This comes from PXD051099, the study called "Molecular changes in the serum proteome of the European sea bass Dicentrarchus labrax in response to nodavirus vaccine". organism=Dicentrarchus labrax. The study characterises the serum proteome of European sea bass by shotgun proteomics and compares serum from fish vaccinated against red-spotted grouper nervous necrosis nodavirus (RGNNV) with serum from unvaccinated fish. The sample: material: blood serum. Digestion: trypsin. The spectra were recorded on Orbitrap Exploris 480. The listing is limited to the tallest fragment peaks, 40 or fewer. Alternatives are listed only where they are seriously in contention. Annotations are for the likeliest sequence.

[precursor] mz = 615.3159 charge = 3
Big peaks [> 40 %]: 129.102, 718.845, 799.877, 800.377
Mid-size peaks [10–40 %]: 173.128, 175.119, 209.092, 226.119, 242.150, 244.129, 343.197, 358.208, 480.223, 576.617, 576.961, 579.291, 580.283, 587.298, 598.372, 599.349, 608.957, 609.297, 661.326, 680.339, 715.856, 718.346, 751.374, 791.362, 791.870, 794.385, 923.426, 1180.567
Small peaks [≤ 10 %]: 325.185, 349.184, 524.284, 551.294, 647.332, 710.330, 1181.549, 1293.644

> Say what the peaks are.
175.119  y1 +R
349.184  y3 +SS
480.223  y4 +M
579.291  y5 +V
680.339  y6 +T
794.385  y7 +N
923.426  y8 +E
1180.567  y10 +EK
1293.644  y11 +L
647.332  y11(2+)
715.856  y12(2+) +H
751.374  y13(2+) +A
244.129  b2 +DK
343.197  b3 +V
551.294  b5 +AH
226.119  b2-18
325.185  b3-18

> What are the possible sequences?
DKVAHLEKENTVMSSR, probability 99%

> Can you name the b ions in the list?
b2, b3 and b5.

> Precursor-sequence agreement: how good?
Using the theoretical m/z of 615.3159, one obtains an error of 0.0 ppm.

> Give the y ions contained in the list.
y1, y3, y4, y5, y6, y7, y8, y10, y11, y12 and y13.

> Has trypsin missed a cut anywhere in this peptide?
After K2 and K8; 2 in total.